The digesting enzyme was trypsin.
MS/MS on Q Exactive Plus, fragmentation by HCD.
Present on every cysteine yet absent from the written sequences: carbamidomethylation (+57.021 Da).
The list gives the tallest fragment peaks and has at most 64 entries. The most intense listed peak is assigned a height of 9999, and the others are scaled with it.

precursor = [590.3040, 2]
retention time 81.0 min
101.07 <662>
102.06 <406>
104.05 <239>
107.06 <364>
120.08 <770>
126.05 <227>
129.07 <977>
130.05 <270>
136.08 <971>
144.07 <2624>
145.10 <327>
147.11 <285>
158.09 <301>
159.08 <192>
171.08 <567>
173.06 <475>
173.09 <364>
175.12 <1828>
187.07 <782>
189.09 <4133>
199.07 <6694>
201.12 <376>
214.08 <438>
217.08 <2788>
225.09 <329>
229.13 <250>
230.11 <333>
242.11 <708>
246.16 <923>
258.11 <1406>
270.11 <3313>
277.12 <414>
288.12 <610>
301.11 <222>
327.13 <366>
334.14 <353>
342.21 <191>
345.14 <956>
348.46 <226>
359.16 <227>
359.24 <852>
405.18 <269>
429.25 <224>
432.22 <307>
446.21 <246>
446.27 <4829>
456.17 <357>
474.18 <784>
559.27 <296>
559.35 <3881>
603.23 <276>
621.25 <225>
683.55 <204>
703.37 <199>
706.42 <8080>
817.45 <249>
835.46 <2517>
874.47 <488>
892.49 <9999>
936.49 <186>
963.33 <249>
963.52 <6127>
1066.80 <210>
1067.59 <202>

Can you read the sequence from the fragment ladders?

Neutral mass 1178.593 Da (precursor m/z 590.3040, 2+).

The y-ion series, read from the C-terminus, with a start of 19.018 (water plus a proton):
y1 175.12: +156.10 = R
y2 246.16: +71.04 = A
y3 359.24: +113.08 = L/I
y4 446.27: +87.03 = S
y5 559.35: +113.08 = L/I
y6 706.42: +147.07 = F
y7 835.46: +129.04 = E
y8 892.49: +57.03 = G
y9 963.52: +71.03 = A
The last y ion falls 216.08 short of MH+, which corresponds to possibly D + T, or E + S

b series (read from the N-terminus; start 1.007, a proton):
b2 217.08: +216.07 = possibly D + T, or E + S
b3 288.12: +71.04 = A
b4 345.14: +57.02 = G
b5 474.18: +129.04 = E
b6 621.25: +147.07 = F

What the steps support is <gap 216.07>AGEFLSLAR; they leave the rest open. Leu and Ile weigh the same, so both are written L.

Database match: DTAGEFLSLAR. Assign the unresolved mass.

216.07 = DT (calculated 216.075)
Total: 1178.593 Da calculated, 1178.593 Da from the precursor.

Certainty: 99%
Assigned peaks: 175.12 y1 | 246.16 y2 | 359.24 y3 | 446.27 y4 | 559.35 y5 | 706.42 y6 | 835.46 y7 | 892.49 y8 | 963.52 y9 | 217.08 b2 | 288.12 b3 | 345.14 b4 | 474.18 b5 | 621.25 b6 | 158.09 y1-NH3 | 229.13 y2-NH3 | 342.21 y3-NH3 | 429.25 y4-NH3 | 817.45 y7-H2O | 874.47 y8-H2O | 199.07 b2-H2O | 270.11 b3-H2O | 327.13 b4-H2O | 456.17 b5-H2O | 603.23 b6-H2O | 189.09 a2 | 101.07 int. AG-CO | 129.07 int. AG | 145.10 int. TA-CO | 159.08 int. GE-CO | 173.09 int. TA | 187.07 int. GE | 201.12 int. LS | 230.11 int. TAG | 258.11 int. AGE | 277.12 int. EF | 334.14 int. GEF | 359.16 int. TAGE | 405.18 int. AGEF | 102.06 immonium E | 120.08 immonium F